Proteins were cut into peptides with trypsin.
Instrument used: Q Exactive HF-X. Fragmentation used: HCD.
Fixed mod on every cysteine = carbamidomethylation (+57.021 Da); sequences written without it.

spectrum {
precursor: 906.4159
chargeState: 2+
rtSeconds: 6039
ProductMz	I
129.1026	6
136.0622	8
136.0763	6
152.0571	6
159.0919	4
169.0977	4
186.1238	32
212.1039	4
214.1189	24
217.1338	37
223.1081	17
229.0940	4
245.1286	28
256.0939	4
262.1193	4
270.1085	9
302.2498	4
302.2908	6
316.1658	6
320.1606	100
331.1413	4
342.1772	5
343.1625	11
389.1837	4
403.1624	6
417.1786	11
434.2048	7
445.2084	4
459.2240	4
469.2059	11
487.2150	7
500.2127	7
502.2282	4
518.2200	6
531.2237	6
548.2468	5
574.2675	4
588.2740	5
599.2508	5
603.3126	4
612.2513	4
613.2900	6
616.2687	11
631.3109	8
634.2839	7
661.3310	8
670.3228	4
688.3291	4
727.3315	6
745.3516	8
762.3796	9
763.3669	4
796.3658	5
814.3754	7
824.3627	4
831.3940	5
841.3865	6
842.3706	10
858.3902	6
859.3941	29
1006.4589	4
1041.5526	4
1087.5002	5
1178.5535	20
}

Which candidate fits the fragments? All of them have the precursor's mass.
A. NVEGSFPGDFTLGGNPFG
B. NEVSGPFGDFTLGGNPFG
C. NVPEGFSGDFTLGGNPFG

Best fit: A
For the b and y ions, the match counts are 11 for A, 8 for B and 7 for C.

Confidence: 0.99
Ion assignments: 320.1606 [y3]; 217.1338 [internal FP-CO]; 186.1238 [a2]; 245.1286 [internal FP]; 214.1189 [b2]; 1178.5535 [y12]; 223.1081 [y2]; 469.2059 [b5-H2O]; 417.1786 [y4-NH3]; 616.2687 [b6-H2O]; 343.1625 [b3]; 270.1085 [internal PGD]; 762.3796 [y8]; 745.3516 [y8-NH3]; 661.3310 [y7]; 631.3109 [internal PGDFTL]; 634.2839 [b6]; 487.2150 [b5]; 434.2048 [y4]; 531.2237 [y6-NH3]; 548.2468 [y6]; 342.1772 [internal LGGN]; 229.0940 [internal GGN]; 1006.4589 [y10-H2O]; 459.2240 [a5]; 212.1039 [internal NP]; 389.1837 [internal GSFP]